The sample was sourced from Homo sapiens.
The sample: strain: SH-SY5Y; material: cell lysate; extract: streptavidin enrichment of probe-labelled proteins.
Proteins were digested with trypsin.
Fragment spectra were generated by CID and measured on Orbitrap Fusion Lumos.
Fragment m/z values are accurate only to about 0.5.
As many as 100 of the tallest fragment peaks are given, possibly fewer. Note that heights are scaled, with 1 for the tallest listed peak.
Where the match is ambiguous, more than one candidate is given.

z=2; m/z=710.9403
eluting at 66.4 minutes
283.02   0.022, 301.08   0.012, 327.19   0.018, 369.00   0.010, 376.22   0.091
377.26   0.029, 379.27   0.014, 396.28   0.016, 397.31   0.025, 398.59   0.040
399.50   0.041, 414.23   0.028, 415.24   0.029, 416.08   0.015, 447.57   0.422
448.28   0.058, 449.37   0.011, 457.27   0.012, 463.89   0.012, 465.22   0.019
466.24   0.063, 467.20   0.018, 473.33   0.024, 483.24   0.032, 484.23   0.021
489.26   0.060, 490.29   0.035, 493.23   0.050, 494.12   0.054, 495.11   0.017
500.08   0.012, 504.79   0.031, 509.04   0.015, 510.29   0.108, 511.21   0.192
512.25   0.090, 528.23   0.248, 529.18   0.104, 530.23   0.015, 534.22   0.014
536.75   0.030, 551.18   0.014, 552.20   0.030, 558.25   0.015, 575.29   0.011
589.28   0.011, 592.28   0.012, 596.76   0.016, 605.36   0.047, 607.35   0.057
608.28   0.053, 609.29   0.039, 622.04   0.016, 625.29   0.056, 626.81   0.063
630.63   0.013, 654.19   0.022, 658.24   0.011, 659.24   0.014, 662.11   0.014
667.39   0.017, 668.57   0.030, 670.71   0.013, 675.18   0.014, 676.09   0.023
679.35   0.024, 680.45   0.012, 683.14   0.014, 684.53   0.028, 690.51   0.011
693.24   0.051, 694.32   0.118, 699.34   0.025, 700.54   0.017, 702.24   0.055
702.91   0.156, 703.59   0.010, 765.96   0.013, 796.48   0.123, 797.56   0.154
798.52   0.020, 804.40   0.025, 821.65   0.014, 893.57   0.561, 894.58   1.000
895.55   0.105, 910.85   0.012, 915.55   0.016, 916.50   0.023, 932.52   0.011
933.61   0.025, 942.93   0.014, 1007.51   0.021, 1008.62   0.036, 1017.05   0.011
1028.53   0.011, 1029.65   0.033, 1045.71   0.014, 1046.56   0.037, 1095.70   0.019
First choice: VLNSNPPPIIK[+229.1629] [firm, 99%]
Modified residues: a TMT 6/10/11-plex tag on K11 | Elemental formula: C63[13C]4H114N15[15N]O17 | Mass error: +0.6 ppm | Intensity explained: 43% | Bond coverage: 6 of 10 | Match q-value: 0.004 | Residues the ladder does not order: V1-S4, P8-I9
Assigned peaks: y6 at 893.57, y6(2+) at 447.57, b5 at 528.23, b5-17 at 511.21, precursor-17(2+) at 702.91, y5 at 796.48, a7 at 694.32, b5-18 at 510.29, b5 isotope at 529.18, y1 at 376.22, y2 at 489.26, b6-18 at 607.35, b6 at 625.29, y1 isotope at 377.26, b4 at 414.23, y4 at 699.34, b4-17 at 397.31, y7 at 1007.51